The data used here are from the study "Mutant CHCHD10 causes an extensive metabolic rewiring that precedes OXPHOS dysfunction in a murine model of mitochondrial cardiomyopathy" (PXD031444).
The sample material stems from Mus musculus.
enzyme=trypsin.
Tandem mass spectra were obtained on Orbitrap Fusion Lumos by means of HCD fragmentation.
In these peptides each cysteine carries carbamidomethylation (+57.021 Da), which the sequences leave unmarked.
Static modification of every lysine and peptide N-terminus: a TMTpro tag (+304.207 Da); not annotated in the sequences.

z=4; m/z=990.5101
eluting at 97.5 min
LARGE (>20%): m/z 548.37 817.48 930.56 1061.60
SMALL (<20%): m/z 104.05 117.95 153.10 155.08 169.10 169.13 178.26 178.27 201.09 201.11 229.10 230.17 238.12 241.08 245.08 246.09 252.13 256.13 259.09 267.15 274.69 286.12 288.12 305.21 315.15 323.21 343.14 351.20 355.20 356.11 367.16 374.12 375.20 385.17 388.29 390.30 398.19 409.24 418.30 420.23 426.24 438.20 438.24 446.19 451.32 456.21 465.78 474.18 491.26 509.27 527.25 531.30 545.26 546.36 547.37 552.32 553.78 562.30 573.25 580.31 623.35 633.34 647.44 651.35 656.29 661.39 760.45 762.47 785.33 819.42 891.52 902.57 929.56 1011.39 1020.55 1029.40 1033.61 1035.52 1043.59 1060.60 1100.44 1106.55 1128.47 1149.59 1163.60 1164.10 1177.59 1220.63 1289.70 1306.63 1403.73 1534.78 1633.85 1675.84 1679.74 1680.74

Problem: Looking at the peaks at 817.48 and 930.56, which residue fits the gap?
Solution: Gap 113.08: leucine or isoleucine (L/I), residue mass 113.08.

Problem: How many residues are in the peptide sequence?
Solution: Residue count: 34.

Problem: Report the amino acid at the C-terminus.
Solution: Lysine, written K.

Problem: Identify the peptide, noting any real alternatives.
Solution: IQDVGLMPMGGMVPGPVSAAAPASEAAEEEDVPK
Estimated confidence: firm

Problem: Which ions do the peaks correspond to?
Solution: y2 (548.37), b7 (1061.60), b6 (930.56), b5 (817.48), internal PMGG (343.14), b3 (661.39), internal VPGP (351.20), b4 (760.45), internal PMGGM (474.18), y3 (647.44), y1 (451.32), internal PMG (286.12), b1 (418.30), internal PMGGMV (573.25), y4 (762.47), a6 (902.57), internal MP-CO (201.11), internal MP (229.10), y5 (891.52), y21^2 13C (1164.10), imm(M) (104.05), internal PASEA (456.21), y2^2 (274.69), b2 (546.36), whole tag (305.21), internal PGPVSA (509.27), internal PGPVS (438.24), internal PASE (385.17), internal EE-H2O (241.08), y13 (1675.84), internal PASEAA (527.25), internal PG (155.08), y20-NH3^2 (1106.55), b13 (1633.85), a7 (1033.61), y6 (1020.55), internal EE (259.09), b12 (1534.78), internal EED-H2O (356.11), internal EA (201.09), b11 (1403.73), a1 (390.30), y21^2 (1163.60), y7 (1149.59), internal PGP (252.13), internal MGG (246.09), internal PAS (256.13), internal EED (374.12), internal AP (169.10), y8 (1220.63), internal ASE (288.12), b7-H2O (1043.59), b9 (1289.70), internal PVSAA (426.24), internal ED (245.08), internal PAS-H2O (238.12), internal PVSA (355.20)

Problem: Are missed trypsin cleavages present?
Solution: Count: 0.

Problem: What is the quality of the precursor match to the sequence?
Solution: The computed m/z is 990.5079; the error is therefore +2.3 ppm.

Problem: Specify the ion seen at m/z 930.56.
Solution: Assignment for m/z 930.56: b6, i.e. the first 6 residues (IQDVGL), charge 1+.